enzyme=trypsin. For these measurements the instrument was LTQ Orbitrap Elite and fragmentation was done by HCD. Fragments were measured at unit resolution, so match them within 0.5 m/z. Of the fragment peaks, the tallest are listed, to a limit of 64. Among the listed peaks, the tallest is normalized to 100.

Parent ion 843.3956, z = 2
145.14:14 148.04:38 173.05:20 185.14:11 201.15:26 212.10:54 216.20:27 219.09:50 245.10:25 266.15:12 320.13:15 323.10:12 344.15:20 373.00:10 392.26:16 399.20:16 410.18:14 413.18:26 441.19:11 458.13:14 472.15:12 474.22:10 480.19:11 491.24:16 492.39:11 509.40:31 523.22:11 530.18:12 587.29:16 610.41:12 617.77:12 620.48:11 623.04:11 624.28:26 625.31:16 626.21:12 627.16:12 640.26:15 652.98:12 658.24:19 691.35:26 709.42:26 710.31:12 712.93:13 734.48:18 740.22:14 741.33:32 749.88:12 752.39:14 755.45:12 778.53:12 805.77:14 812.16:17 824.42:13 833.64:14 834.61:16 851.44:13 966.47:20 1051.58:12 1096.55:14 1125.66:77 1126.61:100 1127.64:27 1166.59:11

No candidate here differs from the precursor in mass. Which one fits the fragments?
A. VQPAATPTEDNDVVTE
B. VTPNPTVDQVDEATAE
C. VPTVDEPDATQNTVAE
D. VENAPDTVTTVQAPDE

It is B, VTPNPTVDQVDEATAE.

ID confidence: 99%
Peak identities: 219.09 [y2] | 148.04 [y1] | 509.40 [b5] | 709.42 [b7] | 201.15 [b2] | 691.35 [b7-H2O] | 734.48 [y7] | 834.61 [precursor-H2O^2] | 491.24 [b5-H2O] | 320.13 [y3] | 824.42 [b8] | 710.31 [b7 13C] | 610.41 [b6] | 1051.58 [b10] | 1166.59 [b11]